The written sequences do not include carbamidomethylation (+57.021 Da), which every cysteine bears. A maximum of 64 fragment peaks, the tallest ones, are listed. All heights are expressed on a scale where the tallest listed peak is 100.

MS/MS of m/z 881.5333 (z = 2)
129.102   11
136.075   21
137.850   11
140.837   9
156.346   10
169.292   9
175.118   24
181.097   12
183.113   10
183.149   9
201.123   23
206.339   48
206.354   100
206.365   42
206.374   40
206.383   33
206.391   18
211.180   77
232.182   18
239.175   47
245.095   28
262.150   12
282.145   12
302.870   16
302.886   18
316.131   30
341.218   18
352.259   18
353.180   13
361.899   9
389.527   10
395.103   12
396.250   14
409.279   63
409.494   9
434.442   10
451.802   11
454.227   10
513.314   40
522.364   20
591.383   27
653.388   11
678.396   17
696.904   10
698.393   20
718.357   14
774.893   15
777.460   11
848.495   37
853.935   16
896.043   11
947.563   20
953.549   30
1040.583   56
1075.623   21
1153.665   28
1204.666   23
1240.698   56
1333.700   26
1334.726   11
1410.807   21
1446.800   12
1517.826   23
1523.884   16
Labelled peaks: 211.180 is a_2 | 409.279 is b_4 | 1040.583 is y_10 | 1240.698 is y_12 | 239.175 is b_2 | 513.314 is y_4 | 953.549 is y_9 | 1153.665 is y_11 | 591.383 is b_6-H2O | 175.118 is y_1 | 1410.807 is y_14 | 522.364 is b_5 | 698.393 is y_6 | 352.259 is b_3 | 1523.884 is y_15 | 696.904 is y_14-H2O²⁺
Top candidate: [Delta:H(2)C(2)]-LVLGLSLSAALNAPIQR
Assignment confidence: 0.85
Mods: an acetaldehyde adduct on the N-terminus | Mass error: +0.4 ppm | Explained intensity: 37% | Cleavages seen: 10 of 16 | Source protein: Methylcrotonoyl-CoA carboxylase beta chain, mitochondrial (Mccc2, Q3ULD5)

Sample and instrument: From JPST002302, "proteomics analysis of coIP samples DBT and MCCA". Origin (species): Mus musculus. Conditions of this sample: treatment: anti-MCCA antibody pull-down. Proteins were proteolysed with trypsin. Spectra were recorded on Q Exactive using HCD fragmentation.